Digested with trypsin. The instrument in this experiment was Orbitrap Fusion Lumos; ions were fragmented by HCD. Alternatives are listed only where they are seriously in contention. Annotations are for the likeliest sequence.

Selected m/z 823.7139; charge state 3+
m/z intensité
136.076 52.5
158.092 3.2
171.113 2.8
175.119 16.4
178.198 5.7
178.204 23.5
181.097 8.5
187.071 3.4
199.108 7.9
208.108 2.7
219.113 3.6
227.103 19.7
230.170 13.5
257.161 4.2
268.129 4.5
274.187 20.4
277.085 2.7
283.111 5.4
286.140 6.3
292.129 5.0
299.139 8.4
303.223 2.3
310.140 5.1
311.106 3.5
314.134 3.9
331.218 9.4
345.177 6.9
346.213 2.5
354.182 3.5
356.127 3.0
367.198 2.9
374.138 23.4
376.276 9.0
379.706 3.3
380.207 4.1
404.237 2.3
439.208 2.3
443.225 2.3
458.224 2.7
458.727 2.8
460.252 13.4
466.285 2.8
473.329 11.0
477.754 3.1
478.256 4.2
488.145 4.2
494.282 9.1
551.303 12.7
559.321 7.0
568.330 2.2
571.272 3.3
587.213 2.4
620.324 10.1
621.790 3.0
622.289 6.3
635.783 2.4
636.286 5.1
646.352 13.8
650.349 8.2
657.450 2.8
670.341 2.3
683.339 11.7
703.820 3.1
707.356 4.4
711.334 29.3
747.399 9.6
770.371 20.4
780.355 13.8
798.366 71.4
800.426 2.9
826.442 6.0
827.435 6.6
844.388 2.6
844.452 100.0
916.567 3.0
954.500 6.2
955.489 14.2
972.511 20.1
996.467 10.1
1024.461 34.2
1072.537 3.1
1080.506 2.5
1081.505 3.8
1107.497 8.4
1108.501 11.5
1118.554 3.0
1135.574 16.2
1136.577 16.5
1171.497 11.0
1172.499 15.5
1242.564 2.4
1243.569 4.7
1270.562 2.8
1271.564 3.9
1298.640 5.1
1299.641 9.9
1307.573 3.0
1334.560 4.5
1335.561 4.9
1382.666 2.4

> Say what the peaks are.
y1 +R = 175.119 | y2 +V = 274.187 | y4 +GE = 460.252 | y5 +V = 559.321 | y6 +S = 646.352 | y7 +T = 747.399 | y8 +P = 844.452 | y9 +Q = 972.511 | y10 +Y = 1135.574 | y11 +Y = 1298.640 | b1 +[+229.1629]-T = 331.218 | b2 +Y = 494.282 | b3 +G = 551.303 | b4 +C[+57.0215] = 711.334 | b5 +S = 798.366 | b7 +PE = 1024.461 | b8 +M[+15.9949] = 1171.497 | b9 +Y = 1334.560 | y1-NH3 = 158.092 | y2-NH3 = 257.161 | y4-NH3 = 443.225 | y8-H2O = 826.442 | y9-H2O = 954.500 | y9-NH3 = 955.489 | y9-H2O^2+ = 477.754 | y10-NH3 = 1118.554 | b5-H2O = 780.355 | b8-CH4SO = 1107.497 | b9-CH4SO = 1270.562 | a1 = 303.223 | a2 = 466.285 | a4 = 683.339 | a5 = 770.371 | a7 = 996.467 | PT-CO internal = 171.113 | PT-H2O internal = 181.097 | GE internal = 187.071 | PT internal = 199.108 | PE internal = 227.103 | PTS-H2O internal = 268.129 | EM[+15.9949] internal = 277.085 | M[+15.9949]Y-CO internal = 283.111 | PTS internal = 286.140 | YQ internal = 292.129 | M[+15.9949]Y internal = 311.106 | SPE internal = 314.134 | TSVG internal = 345.177 | PEM[+15.9949]-H2O internal = 356.127 | PEM[+15.9949] internal = 374.138 | PTSVGE internal = 571.272 | immonium Y = 136.076 | intact tag = 230.170 | b8-CH4SO isotope = 1108.501 | y10 isotope = 1136.577 | b8 isotope = 1172.499 | b9-CH4SO isotope = 1271.564 | b9 isotope = 1335.561

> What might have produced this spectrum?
{"[+229.1629]-TYGC[+57.0215]SPEM[+15.9949]YYQPTSVGEVR": "99%"}

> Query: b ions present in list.
b1, b2, b3, b4, b5, b7, b8 and b9.

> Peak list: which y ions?
y1, y2, y4, y5, y6, y7, y8, y9, y10 and y11.